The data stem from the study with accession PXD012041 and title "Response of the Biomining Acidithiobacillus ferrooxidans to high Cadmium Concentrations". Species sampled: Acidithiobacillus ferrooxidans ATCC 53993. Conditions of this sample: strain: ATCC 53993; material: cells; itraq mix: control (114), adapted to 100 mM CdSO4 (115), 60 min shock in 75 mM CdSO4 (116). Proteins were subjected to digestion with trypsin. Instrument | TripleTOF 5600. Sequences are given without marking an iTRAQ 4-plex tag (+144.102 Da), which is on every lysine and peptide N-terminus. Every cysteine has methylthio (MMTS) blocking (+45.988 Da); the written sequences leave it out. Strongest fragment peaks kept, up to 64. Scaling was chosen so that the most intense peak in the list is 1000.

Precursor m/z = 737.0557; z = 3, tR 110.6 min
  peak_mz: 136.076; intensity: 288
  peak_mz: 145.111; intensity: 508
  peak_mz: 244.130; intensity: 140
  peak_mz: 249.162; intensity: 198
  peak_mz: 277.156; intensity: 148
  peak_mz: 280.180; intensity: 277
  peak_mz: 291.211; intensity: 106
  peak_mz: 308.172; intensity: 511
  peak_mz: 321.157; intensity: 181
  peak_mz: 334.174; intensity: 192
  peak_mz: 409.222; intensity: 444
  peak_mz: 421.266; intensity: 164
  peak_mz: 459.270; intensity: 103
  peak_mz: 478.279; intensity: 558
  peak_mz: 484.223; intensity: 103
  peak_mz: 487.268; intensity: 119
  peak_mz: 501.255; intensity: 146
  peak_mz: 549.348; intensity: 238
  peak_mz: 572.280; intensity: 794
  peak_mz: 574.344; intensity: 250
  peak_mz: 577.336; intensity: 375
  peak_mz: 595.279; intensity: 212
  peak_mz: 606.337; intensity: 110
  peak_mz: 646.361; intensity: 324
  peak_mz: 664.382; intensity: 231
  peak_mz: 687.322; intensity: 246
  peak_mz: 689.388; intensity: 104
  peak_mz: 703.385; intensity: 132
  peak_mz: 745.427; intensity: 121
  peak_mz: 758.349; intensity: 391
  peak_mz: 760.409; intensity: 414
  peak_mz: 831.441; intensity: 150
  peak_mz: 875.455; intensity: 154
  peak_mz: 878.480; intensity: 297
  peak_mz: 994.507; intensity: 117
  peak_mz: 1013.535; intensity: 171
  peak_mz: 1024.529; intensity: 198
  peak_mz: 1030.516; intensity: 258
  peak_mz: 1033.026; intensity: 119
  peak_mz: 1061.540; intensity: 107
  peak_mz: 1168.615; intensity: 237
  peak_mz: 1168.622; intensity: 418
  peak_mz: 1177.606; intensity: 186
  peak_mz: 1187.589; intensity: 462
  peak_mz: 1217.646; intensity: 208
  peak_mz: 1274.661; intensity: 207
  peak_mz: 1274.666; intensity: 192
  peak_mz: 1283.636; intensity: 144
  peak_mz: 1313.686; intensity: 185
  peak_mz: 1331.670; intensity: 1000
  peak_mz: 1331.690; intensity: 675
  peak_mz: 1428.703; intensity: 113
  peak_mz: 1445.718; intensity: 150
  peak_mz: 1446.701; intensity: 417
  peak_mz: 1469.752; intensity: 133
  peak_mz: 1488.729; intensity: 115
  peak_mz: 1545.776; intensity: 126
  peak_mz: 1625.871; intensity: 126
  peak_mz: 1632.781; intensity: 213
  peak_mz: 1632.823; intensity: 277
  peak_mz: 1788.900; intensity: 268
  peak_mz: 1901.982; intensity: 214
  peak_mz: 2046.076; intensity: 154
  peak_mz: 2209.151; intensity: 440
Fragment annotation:
mz,ion
136.076,imm. Y
145.111,intact tag
244.130,int(GVS)
280.180,a1
308.172,b1
321.157,y2-NH3
459.270,int(KAD)
478.279,b3
484.223,y3-NH3
501.255,y3
549.348,a4
572.280,y4
574.344,int(GPFK)
577.336,b4
606.337,int(FKAD)
646.361,b5-H2O
664.382,b5
687.322,y5
703.385,int(PFKAD)
745.427,b6-H2O
758.349,y6
878.480,b7
1013.535,y7-NH3
1177.606,y8
1274.666,y9
1313.686,y10-H2O
1331.690,y10
1428.703,y11-H2O
1446.701,y11
1545.776,y12
1632.823,y13
1788.900,y15
1901.982,y16
2209.151,prec
Top candidate: YLGVSVDGPFKADAYRY
Est. probability: 99%
PTMs: only the fixed ones
Chemical formula: C98[13C]6H153N23[15N]2O28
Calculated mass: 2208.1459 Da
Mass error: -0.3 ppm
Intensity explained: 59%
Bonds covered: 13 of 16
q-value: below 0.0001
Protein: Adenosylhomocysteinase (ahcY, A0A2W1K676)
Species: Acidithiobacillus ferrooxidans
Residues whose order the peaks leave open: F10-K11, Y15-Y17